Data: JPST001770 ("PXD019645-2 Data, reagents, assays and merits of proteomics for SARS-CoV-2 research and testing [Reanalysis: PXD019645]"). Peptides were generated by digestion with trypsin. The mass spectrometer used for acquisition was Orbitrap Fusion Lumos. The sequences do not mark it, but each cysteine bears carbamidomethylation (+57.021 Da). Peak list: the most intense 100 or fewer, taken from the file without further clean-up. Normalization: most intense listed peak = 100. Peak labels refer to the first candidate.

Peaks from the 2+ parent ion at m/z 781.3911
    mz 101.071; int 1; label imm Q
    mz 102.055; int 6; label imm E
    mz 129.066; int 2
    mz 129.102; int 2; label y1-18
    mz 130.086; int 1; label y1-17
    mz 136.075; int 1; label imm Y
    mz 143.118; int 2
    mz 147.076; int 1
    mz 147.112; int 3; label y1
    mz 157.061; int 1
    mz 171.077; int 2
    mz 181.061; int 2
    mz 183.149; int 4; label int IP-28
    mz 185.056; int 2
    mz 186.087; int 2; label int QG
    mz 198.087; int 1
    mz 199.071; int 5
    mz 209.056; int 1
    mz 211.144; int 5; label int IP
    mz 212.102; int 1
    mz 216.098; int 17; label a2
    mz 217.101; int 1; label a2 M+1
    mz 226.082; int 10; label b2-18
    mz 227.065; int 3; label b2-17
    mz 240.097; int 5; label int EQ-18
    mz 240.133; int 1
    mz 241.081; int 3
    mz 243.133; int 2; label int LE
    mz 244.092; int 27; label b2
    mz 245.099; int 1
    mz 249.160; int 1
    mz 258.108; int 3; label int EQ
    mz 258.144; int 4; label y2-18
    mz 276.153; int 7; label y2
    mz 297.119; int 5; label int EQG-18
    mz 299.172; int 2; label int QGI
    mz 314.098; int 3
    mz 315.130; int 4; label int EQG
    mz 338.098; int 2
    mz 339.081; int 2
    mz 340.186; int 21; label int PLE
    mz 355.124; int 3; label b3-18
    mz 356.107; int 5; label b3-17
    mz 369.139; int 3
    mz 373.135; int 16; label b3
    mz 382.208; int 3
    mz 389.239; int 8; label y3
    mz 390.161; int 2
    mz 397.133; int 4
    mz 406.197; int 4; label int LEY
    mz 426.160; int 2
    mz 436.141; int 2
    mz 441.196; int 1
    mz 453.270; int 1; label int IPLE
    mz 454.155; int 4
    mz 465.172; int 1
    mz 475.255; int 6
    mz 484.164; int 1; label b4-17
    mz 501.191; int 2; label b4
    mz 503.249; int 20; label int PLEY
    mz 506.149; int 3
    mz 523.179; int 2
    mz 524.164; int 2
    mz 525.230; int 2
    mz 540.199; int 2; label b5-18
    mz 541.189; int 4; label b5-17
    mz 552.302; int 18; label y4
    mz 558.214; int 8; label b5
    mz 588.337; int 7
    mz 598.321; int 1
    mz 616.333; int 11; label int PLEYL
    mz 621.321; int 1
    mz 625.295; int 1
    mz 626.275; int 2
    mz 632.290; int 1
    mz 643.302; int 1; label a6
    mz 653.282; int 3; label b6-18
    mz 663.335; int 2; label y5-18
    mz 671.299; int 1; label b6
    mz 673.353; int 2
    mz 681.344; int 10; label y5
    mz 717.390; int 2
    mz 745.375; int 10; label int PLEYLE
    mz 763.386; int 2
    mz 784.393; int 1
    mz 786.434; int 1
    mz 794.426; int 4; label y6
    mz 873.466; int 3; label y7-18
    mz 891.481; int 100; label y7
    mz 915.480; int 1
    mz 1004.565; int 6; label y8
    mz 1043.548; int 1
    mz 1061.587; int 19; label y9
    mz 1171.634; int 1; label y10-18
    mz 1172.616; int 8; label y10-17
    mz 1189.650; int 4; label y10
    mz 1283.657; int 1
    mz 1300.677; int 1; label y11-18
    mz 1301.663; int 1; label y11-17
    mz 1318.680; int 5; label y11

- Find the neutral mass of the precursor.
  The value is 1560.768 Da, the product of (m/z − 1.00728) and 2.

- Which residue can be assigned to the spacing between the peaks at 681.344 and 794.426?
  The gap comes to 113.082. The residue that fits is leucine or isoleucine (L/I), residue mass 113.084.

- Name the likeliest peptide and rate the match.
  NEEQGIPLEYLEK [secure]

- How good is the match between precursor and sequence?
  We calculate m/z 781.3909, so the error is +0.3 ppm.

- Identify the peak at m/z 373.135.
  Identity of m/z 373.135: b3 - the first 3 residues (NEE), charge 1+.

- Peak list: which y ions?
  y1, y2, y3, y4, y5, y6, y7, y8, y9, y10 and y11.